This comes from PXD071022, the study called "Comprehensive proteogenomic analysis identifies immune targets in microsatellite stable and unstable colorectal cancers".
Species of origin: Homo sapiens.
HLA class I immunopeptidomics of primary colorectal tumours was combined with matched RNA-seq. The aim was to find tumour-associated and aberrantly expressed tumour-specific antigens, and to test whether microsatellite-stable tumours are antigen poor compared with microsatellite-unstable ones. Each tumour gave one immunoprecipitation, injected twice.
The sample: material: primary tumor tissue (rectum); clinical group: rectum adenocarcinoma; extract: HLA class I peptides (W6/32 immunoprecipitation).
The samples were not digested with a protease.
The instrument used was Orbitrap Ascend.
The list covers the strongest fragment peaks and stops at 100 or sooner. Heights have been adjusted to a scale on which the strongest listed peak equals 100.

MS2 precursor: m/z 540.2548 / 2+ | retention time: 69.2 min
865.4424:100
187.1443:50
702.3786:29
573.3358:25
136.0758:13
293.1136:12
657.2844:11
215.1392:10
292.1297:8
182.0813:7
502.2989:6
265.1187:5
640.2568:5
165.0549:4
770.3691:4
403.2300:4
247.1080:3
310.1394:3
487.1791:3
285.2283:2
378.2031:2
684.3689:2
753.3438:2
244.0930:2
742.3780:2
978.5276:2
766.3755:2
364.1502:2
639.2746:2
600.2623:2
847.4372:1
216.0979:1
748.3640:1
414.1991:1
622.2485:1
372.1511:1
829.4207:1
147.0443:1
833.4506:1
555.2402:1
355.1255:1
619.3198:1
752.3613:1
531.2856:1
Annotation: y1+ at 182.08 | y2+ at 310.14 | b2+ at 244.09 | b3+ at 372.15 | b4+ at 487.18 | b5+ at 600.26 | b6+ at 657.28 | b7+ at 770.37 | y2-H2O+ at 292.13 | y2-NH3+ at 293.11 | b3-NH3+ at 355.13 | b6-H2O+ at 639.27 | b6-NH3+ at 640.26 | b7-H2O+ at 752.36 | b7-NH3+ at 753.34 | a2+ at 216.10 | a7+ at 742.38 | internal QDLG at 414.20 | imm(Y) at 136.08
Potential peptides:
  NEQDLGIQY (almost certain)
Modifications: none | Chemical formula: C46H70N12O18 | Precursor mass error: +1.8 ppm | Intensity explained: 24% | Bonds covered: 7 of 8 | Species: Homo sapiens